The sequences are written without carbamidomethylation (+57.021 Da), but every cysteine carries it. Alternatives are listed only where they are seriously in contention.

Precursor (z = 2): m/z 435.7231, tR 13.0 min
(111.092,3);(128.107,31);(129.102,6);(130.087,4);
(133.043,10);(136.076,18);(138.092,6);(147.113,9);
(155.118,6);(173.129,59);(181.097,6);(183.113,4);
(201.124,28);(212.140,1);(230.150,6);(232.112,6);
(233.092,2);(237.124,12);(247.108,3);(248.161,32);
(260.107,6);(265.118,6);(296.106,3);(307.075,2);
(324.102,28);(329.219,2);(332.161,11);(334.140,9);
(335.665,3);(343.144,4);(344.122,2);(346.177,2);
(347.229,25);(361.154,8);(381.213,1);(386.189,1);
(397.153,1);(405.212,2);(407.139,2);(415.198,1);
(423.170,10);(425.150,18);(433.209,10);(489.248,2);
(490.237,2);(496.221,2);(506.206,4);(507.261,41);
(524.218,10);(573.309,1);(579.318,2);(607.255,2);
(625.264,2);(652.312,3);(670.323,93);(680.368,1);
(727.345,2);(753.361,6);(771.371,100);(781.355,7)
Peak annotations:
129.102	y1-H2O
130.087	y1-NH3
133.043	C(cam) immonium
136.076	Y immonium
147.113	y1
173.129	a2
183.113	b2-H2O
201.124	b2
230.150	y2-H2O
232.112	internal CV-CO
237.124	internal TY-CO
247.108	internal TY-H2O
248.161	y2
260.107	internal CV
265.118	internal TY
296.106	internal YC-CO
324.102	internal YC
329.219	y3-H2O
335.665	y5²⁺
343.144	internal CVT-H2O
346.177	b3-H2O
347.229	y3
361.154	internal CVT
386.189	y6²⁺
407.139	internal TYC-H2O
423.170	internal YCV
425.150	internal TYC
489.248	y4-H2O
490.237	y4-NH3
496.221	a4
506.206	b4-H2O
507.261	y4
524.218	b4
652.312	y5-H2O
670.323	y5
753.361	y6-H2O
771.371	y6
Peptide call: VTYCVTK (confidence 99%)
PTMs: only the fixed ones
Monoisotopic mass: 869.4317 Da
Precursor error: -0.0 ppm
Intensity explained: 84%
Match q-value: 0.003
Protein: Hemolysin (VC_A0594, B1B1N2)
Residues: 69-75

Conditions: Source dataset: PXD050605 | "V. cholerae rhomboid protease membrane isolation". The sample was obtained from Vibrio cholerae O1 biovar El Tor str. N16961. Recorded for this sample: strain: N16961; material: membrane fraction; fraction: gel band 10. Enzyme used for proteolysis: trypsin. The peptides were measured on Orbitrap Fusion Lumos.